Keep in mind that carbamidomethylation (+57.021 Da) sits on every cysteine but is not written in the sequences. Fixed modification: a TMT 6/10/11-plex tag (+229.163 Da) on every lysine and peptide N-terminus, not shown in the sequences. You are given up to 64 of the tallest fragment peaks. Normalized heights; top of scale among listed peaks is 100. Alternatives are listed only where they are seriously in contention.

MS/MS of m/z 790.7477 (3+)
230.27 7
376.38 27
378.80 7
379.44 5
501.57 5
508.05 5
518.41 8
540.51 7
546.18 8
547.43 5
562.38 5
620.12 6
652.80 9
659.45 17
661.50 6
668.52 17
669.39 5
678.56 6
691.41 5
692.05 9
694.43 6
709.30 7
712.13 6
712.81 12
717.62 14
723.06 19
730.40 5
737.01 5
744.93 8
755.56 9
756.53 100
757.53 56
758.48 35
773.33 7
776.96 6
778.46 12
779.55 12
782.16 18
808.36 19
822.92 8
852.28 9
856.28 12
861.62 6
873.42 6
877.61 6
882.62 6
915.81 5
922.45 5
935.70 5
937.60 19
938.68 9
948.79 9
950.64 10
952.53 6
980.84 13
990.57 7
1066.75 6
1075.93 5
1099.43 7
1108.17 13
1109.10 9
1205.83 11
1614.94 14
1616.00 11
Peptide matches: none found
Neutral mass: 2369.221 Da

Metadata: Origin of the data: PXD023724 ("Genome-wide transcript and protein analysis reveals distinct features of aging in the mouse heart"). Sample species: Mus musculus. Experimental condition: strain: Diversity Outbred; material: heart; mixed in run: 10 mice of ages 6, 12 and 18 months, both sexes. Digestion of the proteins employed trypsin. The instrument in this experiment was Orbitrap Fusion; ions were fragmented by CID. Expect fragment mass errors of up to 0.5 m/z.